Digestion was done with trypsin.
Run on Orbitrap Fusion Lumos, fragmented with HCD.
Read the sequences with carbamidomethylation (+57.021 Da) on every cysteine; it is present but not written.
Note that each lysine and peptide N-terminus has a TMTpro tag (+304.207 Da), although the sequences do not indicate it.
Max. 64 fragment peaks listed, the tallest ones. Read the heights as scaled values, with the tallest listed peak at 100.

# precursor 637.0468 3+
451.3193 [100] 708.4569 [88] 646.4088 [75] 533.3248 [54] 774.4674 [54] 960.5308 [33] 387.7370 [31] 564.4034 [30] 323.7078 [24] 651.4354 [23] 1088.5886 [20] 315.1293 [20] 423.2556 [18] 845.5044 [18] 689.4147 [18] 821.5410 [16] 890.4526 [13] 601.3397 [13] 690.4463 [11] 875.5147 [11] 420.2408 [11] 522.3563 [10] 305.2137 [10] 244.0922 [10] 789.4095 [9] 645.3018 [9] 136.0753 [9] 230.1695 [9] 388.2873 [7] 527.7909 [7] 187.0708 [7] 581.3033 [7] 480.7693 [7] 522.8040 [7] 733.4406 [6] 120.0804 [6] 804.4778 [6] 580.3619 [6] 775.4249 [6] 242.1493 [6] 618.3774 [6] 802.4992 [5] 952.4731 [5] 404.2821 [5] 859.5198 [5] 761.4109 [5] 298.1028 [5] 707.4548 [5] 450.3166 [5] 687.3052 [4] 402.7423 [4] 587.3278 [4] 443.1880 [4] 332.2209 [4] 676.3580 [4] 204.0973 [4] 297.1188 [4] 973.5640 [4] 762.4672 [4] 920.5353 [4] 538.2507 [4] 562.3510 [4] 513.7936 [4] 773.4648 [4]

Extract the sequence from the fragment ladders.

The 3+ precursor ion, m/z 637.0468, has neutral mass 1908.119 Da.

Take water plus a proton (19.018) as the start and read the y series from the C-terminus:
y1 451.3193: +432.3015 = K(+304.21)
y2 564.4034: +113.0841 = L/I
y3 651.4354: +87.0320 = S
y4 708.4569: +57.0215 = G
y5 821.5410: +113.0841 = L/I
Gap between the last y ion and the whole peptide (MH+): 1087.58 = an unread stretch

b ions: N-terminus first, starting mass one proton (1.007):
b1 420.2408: +419.2335 = D with the terminal +304.21
b2 533.3248: +113.0840 = L/I
b3 646.4088: +113.0840 = L/I
b4 774.4674: +128.0586 = Q
b5 845.5044: +71.0370 = A
b6 960.5308: +115.0264 = D
b7 1088.5886: +128.0578 = Q

Spectrum assigned to DLLQADQLGSLK (calc. 1908.118 Da). Note that the steps do not separate L from I.

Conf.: near certain, 99%
Ion assignments: 187.0708 [AD internal], 242.1493 [LQ internal], 244.0922 [DQ internal], 305.2137 [cleaved tag], 315.1293 [QAD internal], 420.2408 [b1], 443.1880 [QADQ internal], 451.3193 [y1], 533.3248 [b2], 564.4034 [y2], 646.4088 [b3], 651.4354 [y3], 690.4463 [y4-18], 708.4569 [y4], 774.4674 [b4], 821.5410 [y5], 845.5044 [b5], 960.5308 [b6], 1088.5886 [b7]